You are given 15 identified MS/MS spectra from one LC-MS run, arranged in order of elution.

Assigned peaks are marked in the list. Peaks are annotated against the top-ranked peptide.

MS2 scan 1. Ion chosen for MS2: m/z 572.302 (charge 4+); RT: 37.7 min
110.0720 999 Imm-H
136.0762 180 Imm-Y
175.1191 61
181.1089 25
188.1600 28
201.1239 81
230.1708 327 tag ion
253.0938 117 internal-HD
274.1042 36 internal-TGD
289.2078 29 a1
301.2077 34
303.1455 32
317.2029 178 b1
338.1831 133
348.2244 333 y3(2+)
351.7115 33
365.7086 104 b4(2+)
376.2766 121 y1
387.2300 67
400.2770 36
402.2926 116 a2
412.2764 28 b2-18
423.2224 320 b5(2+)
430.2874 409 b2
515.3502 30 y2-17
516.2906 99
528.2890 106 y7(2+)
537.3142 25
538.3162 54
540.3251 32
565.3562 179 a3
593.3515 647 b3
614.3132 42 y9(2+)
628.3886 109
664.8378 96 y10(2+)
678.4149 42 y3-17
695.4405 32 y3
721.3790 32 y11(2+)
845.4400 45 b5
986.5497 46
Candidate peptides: {"[TMT6plex]-SLYHDITGDTSGDYRK[TMT6plex]": "99%"}
Mods: a TMT 6/10/11-plex tag on the N-terminus and a TMT 6/10/11-plex tag on K16
Elemental formula: C94[13C]8H158N24[15N]2O33
Theoretical neutral mass: 2285.1694 Da
Share of listed intensity explained: 84%
Precursor neutral mass: 2285.179 Da

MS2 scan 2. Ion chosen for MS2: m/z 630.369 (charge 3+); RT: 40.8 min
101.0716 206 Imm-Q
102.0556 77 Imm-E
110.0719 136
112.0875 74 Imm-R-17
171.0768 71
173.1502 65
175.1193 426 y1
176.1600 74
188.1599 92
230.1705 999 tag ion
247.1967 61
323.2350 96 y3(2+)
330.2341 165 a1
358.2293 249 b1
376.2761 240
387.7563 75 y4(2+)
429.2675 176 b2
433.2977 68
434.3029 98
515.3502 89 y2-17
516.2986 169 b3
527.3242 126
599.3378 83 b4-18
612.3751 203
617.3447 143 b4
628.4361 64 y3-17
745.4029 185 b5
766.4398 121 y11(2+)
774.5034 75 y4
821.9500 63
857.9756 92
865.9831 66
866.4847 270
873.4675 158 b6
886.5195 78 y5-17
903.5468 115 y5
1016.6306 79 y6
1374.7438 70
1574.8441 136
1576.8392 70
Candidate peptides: {"[TMT6plex]-QASTQQIEELK[TMT6plex]R": "99%"}
Mods: a TMT 6/10/11-plex tag on the N-terminus and a TMT 6/10/11-plex tag on K11
Elemental formula: C75[13C]8H143N21[15N]2O26
Theoretical neutral mass: 1888.0784 Da
Share of listed intensity explained: 66%
Precursor neutral mass: 1888.085 Da

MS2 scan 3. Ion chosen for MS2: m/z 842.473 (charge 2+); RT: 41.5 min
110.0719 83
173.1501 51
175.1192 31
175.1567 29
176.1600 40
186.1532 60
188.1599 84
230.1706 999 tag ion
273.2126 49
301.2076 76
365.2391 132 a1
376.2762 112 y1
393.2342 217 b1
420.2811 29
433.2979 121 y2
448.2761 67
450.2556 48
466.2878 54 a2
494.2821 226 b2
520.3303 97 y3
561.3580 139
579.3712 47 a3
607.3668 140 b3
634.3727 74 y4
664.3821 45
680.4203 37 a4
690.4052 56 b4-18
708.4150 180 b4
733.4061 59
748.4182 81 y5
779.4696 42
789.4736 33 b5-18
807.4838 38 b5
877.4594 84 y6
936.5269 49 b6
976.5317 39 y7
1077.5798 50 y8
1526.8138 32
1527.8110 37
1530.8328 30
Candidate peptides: {"[TMT6plex]-YTLTVENNSGK[TMT6plex]": "99%"}
Mods: a TMT 6/10/11-plex tag on the N-terminus and a TMT 6/10/11-plex tag on K11
Elemental formula: C68[13C]8H124N16[15N]2O24
Theoretical neutral mass: 1682.9245 Da
Share of listed intensity explained: 74%
Precursor neutral mass: 1682.931 Da

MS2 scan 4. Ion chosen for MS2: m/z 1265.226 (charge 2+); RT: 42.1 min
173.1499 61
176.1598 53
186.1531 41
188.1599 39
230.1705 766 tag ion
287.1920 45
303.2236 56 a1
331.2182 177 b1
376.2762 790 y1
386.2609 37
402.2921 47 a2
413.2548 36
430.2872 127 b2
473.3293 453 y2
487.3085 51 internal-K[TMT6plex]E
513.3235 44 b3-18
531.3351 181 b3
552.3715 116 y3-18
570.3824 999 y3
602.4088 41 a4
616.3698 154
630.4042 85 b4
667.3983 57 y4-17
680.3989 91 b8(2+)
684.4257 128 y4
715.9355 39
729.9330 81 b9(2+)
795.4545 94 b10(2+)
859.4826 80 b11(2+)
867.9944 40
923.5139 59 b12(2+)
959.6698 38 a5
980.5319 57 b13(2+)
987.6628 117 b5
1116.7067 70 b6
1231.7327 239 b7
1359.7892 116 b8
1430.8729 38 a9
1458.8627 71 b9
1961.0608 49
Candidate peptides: {"[TMT6plex]-TVTVK[TMT6plex]EDQVMQQNPPK[TMT6plex]": "99%"}
Mods: a TMT 6/10/11-plex tag on the N-terminus, a TMT 6/10/11-plex tag on K5 and a TMT 6/10/11-plex tag on K16
Elemental formula: C102[13C]12H192N25[15N]3O33S
Theoretical neutral mass: 2528.4241 Da
Share of listed intensity explained: 90%
Precursor neutral mass: 2528.437 Da

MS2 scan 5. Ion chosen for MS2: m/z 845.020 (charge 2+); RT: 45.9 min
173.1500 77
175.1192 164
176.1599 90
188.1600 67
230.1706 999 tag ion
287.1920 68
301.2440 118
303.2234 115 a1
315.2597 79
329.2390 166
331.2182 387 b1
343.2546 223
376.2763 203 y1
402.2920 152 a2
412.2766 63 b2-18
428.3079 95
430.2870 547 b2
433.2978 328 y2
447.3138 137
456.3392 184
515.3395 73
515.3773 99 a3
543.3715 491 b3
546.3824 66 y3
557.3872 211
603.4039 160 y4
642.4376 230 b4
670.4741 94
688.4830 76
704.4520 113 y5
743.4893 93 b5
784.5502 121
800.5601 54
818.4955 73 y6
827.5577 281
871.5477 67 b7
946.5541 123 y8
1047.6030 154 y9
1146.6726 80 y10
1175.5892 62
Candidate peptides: {"[TMT6plex]-TVIVTGANTGIGK[TMT6plex]": "99%"}
Mods: a TMT 6/10/11-plex tag on the N-terminus and a TMT 6/10/11-plex tag on K13
Elemental formula: C69[13C]8H135N17[15N]2O22
Theoretical neutral mass: 1688.0238 Da
Share of listed intensity explained: 65%
Precursor neutral mass: 1688.025 Da

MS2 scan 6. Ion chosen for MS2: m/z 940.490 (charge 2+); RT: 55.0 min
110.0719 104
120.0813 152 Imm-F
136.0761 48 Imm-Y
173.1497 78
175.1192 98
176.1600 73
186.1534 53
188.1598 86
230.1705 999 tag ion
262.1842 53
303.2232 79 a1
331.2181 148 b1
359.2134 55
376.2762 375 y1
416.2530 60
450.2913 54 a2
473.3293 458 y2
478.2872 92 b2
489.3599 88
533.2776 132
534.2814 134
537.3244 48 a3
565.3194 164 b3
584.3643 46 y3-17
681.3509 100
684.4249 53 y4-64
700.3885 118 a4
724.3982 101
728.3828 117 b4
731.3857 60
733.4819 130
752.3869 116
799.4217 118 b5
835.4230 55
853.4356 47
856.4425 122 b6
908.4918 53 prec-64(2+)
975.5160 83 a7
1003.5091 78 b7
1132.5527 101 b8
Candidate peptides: {"[TMT6plex]-TFSYAGFEM[Oxidation]QPK[TMT6plex]": "99%"}
Mods: a TMT 6/10/11-plex tag on the N-terminus, oxidation on M9 and a TMT 6/10/11-plex tag on K12
Elemental formula: C81[13C]8H132N16[15N]2O24S
Theoretical neutral mass: 1878.9592 Da
Share of listed intensity explained: 68%
Precursor neutral mass: 1878.965 Da

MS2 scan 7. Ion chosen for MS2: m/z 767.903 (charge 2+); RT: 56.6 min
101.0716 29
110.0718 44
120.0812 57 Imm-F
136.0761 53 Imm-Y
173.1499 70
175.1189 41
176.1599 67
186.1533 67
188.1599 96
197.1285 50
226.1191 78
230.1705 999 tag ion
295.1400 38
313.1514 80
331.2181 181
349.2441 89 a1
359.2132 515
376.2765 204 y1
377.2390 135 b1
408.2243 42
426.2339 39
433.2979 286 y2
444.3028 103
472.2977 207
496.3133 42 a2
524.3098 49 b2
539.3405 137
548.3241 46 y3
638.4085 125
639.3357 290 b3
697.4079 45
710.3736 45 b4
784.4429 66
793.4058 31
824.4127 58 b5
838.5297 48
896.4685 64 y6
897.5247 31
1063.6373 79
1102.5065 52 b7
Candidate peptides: {"[TMT6plex]-FFDANYDGK[TMT6plex]": "99%"}
Mods: a TMT 6/10/11-plex tag on the N-terminus and a TMT 6/10/11-plex tag on K9
Elemental formula: C66[13C]8H105N13[15N]2O20
Theoretical neutral mass: 1533.7869 Da
Share of listed intensity explained: 52%
Precursor neutral mass: 1533.791 Da
Another precursor seems to contribute: [TMT6plex]-ELPQSIVYK[TMT6plex] [z=2] - b2 (472.2977), y2 (539.3405), y3 (638.4085), b4 (697.4079), b5 (784.4429), y5 (838.5297), b6 (897.5247), y7 (1063.6373)

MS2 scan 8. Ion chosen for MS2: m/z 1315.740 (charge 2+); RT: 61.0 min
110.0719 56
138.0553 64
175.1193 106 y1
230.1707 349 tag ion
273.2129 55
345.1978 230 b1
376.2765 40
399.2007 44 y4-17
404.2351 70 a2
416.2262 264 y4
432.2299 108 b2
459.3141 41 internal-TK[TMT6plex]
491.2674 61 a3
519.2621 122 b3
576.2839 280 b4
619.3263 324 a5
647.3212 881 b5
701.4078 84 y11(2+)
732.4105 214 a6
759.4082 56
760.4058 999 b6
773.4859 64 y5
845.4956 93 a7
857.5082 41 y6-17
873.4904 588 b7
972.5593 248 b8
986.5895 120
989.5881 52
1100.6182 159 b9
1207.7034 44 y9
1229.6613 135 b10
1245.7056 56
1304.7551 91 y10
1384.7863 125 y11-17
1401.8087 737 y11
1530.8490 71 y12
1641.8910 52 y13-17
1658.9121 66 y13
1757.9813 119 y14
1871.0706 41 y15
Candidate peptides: {"[TMT6plex]-DSSGALIVQEPPSFVTK[TMT6plex]PGSR": "99%"}
Mods: a TMT 6/10/11-plex tag on the N-terminus and a TMT 6/10/11-plex tag on K17
Elemental formula: C111[13C]8H194N28[15N]2O36
Theoretical neutral mass: 2629.4481 Da
Share of listed intensity explained: 93%
Precursor neutral mass: 2629.465 Da

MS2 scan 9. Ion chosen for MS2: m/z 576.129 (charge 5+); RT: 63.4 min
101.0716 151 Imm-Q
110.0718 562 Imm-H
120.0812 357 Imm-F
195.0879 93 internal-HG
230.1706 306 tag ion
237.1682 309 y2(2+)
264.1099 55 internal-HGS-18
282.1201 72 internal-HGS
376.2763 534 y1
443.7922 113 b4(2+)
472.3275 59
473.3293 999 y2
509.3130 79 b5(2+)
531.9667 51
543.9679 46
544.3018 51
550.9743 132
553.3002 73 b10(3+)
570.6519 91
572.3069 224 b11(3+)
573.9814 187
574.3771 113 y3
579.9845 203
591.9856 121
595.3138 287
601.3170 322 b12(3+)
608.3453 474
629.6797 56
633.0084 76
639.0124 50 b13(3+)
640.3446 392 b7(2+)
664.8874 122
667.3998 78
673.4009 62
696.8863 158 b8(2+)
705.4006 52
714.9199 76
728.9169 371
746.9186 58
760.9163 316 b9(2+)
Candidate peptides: {"[TMT6plex]-LK[TMT6plex]GEMM[Oxidation]DLQHGSLFLQTPK[TMT6plex]": "85%", "[TMT6plex]-LK[TMT6plex]GEM[Oxidation]MDLQHGSLFLQTPK[TMT6plex]": "15%"}
Positional isomers that this scan does not fully resolve.
Mods: a TMT 6/10/11-plex tag on the N-terminus, a TMT 6/10/11-plex tag on K2, oxidation on M6 and a TMT 6/10/11-plex tag on K19
Elemental formula: C120[13C]12H217N28[15N]3O35S2
Theoretical neutral mass: 2875.5908 Da
Share of listed intensity explained: 67%
Precursor neutral mass: 2875.609 Da

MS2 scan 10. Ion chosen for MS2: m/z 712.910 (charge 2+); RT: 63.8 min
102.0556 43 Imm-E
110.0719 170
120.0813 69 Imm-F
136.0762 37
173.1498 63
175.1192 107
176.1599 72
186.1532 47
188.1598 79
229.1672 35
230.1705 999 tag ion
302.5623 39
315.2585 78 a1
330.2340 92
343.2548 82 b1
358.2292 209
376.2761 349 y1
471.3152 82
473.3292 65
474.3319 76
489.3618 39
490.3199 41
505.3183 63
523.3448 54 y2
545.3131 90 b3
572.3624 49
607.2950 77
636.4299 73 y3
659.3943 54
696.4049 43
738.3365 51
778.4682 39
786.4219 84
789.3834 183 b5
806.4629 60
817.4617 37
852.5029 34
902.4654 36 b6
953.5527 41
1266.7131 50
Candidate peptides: {"[TMT6plex]-LSDEDLFK[TMT6plex]": "99%"}
Mods: a TMT 6/10/11-plex tag on the N-terminus and a TMT 6/10/11-plex tag on K8
Elemental formula: C59[13C]8H107N11[15N]2O20
Theoretical neutral mass: 1423.7964 Da
Share of listed intensity explained: 52%
Precursor neutral mass: 1423.805 Da
Another precursor seems to contribute: [TMT6plex]-QLTSFIEK[TMT6plex] [z=2] - b2 (471.3152), y2 (505.3183), b3 (572.3624), b4 (659.3943), b5 (806.4629), y5 (852.5029), y6 (953.5527)

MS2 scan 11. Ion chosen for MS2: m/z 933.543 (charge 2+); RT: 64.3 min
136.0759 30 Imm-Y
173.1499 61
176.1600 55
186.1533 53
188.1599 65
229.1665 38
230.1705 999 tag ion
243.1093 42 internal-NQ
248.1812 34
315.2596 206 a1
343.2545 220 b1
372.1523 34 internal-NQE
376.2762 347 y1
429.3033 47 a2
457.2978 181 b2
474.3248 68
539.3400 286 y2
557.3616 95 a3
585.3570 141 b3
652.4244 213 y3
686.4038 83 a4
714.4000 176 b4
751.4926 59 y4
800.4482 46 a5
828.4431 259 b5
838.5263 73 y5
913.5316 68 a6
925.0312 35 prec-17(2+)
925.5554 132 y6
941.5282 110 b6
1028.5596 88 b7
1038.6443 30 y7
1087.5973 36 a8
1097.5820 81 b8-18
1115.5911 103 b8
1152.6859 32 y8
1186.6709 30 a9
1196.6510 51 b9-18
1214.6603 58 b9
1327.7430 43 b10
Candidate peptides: {"[TMT6plex]-LNQENLSSVLYK[TMT6plex]": "99%"}
Mods: a TMT 6/10/11-plex tag on the N-terminus and a TMT 6/10/11-plex tag on K12
Elemental formula: C78[13C]8H142N18[15N]2O25
Theoretical neutral mass: 1865.0664 Da
Share of listed intensity explained: 92%
Precursor neutral mass: 1865.071 Da

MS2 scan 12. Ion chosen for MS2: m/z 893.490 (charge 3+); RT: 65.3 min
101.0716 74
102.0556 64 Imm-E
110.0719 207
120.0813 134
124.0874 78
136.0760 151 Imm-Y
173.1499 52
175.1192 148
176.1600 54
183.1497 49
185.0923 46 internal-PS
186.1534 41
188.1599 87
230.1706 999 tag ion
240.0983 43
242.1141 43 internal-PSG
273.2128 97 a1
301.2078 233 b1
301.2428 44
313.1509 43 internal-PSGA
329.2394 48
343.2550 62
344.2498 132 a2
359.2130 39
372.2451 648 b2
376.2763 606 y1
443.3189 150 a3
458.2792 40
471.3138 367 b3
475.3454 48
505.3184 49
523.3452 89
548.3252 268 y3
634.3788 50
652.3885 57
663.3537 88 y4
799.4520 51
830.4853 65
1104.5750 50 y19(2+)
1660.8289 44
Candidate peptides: {"[TMT6plex]-AAVPSGASTGIYEALELRDGDK[TMT6plex]": "90%"}
Mods: a TMT 6/10/11-plex tag on the N-terminus and a TMT 6/10/11-plex tag on K22
Elemental formula: C111[13C]8H194N28[15N]2O39
Theoretical neutral mass: 2677.4329 Da
Share of listed intensity explained: 71%
Precursor neutral mass: 2677.448 Da

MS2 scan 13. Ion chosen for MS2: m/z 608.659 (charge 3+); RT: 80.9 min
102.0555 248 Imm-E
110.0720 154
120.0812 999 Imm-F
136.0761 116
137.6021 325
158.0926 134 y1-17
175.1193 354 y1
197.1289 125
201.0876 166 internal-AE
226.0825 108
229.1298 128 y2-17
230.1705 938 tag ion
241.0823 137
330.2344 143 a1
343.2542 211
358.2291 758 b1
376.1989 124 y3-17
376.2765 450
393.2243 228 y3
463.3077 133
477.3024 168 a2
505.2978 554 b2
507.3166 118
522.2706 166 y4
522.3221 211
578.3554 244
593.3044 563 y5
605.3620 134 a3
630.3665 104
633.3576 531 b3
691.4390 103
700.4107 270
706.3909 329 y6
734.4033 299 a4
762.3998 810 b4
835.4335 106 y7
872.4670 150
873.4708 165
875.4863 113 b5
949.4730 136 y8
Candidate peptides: {"[TMT6plex]-QFQELNELAEFAR": "99%"}
Mods: a TMT 6/10/11-plex tag on the N-terminus
Elemental formula: C79[13C]4H127N20[15N]O25
Theoretical neutral mass: 1822.9417 Da
Share of listed intensity explained: 72%
Precursor neutral mass: 1822.955 Da
Another precursor seems to contribute: [TMT6plex]-IGTEGQGFLIAMK[TMT6plex] [z=3] - y1 (376.2765), y2 (507.3166), y3 (578.3554), b4 (630.3665), y4 (691.4390), b7 (872.4670)

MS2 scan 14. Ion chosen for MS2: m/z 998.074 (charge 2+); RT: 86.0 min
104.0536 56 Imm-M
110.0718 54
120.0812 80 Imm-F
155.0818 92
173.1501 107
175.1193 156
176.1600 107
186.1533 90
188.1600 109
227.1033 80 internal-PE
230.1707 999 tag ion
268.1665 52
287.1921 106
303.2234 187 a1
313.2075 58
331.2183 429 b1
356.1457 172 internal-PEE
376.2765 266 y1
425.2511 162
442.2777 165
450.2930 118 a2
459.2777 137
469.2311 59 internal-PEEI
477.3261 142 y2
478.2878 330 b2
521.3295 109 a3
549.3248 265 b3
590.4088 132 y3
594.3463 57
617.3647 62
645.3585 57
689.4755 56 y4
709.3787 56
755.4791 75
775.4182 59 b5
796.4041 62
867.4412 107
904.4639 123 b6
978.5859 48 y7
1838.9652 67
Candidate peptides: {"[TMT6plex]-TFAPEEISAMVLTK[TMT6plex]": "99%"}
Mods: a TMT 6/10/11-plex tag on the N-terminus and a TMT 6/10/11-plex tag on K14
Elemental formula: C85[13C]8H153N17[15N]2O26S
Theoretical neutral mass: 1994.1164 Da
Share of listed intensity explained: 66%
Precursor neutral mass: 1994.133 Da
Another precursor seems to contribute: [TMT6plex]-TQYSSAMLESLLPGIR [z=2] - y1 (175.1193), y4 (442.2777), b2 (459.2777), y7 (755.4791), b5 (796.4041), b6 (867.4412)

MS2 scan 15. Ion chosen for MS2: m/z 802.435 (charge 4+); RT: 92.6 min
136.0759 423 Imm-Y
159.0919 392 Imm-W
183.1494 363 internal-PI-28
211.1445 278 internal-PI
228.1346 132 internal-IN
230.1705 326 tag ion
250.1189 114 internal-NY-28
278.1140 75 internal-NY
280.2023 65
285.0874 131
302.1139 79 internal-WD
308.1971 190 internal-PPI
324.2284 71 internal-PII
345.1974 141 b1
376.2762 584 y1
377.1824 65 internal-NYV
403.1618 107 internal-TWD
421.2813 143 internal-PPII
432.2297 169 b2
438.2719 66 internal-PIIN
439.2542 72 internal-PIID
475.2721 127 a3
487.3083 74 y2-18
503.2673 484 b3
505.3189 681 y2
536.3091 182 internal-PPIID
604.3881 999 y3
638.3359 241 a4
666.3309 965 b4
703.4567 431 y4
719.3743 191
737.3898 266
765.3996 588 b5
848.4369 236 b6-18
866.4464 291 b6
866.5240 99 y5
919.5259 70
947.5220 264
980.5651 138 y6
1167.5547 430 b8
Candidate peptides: {"[TMT6plex]-DSAYVTWDPPIIDGGSPIINYVVEK[TMT6plex]": "99%"}
Mods: a TMT 6/10/11-plex tag on the N-terminus and a TMT 6/10/11-plex tag on K25
Elemental formula: C143[13C]8H230N30[15N]2O44
Theoretical neutral mass: 3205.6953 Da
Share of listed intensity explained: 91%
Precursor neutral mass: 3205.711 Da

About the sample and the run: This one is from Mus musculus. Sample details: material: skeletal muscle. The digestion used trypsin. The instrument was Q Exactive HF.